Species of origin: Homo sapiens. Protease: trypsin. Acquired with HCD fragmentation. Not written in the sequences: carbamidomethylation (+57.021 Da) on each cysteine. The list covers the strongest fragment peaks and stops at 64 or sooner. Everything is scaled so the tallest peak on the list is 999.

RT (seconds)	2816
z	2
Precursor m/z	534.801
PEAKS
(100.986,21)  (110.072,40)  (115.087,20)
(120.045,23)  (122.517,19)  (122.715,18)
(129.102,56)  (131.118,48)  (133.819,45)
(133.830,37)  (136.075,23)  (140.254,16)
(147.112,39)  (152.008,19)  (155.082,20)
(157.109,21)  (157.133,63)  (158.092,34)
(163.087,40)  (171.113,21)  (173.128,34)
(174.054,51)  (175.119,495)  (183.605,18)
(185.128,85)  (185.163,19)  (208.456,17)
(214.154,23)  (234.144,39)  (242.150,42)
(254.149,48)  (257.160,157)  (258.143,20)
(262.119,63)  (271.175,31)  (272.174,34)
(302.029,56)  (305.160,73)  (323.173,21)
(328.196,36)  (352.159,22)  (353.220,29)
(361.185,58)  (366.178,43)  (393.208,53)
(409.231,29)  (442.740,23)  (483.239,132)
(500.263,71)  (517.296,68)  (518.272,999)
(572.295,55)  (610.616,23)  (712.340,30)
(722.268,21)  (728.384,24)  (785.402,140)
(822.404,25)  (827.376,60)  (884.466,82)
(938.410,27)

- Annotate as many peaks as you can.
  110.072 immonium H, 136.075 immonium Y, 157.109 y1-18, 157.133 a2, 158.092 y1-17, 175.119 y1, 185.128 b2, 272.174 y2, 393.208 y7^2, 409.231 y3, 442.740 y8^2, 572.295 y4, 728.384 y6, 785.402 y7, 884.466 y8

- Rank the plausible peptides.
  LAVGGVYHPR 99%

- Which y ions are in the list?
  y1, y2, y3, y4, y6, y7 and y8.

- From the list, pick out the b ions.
  b2.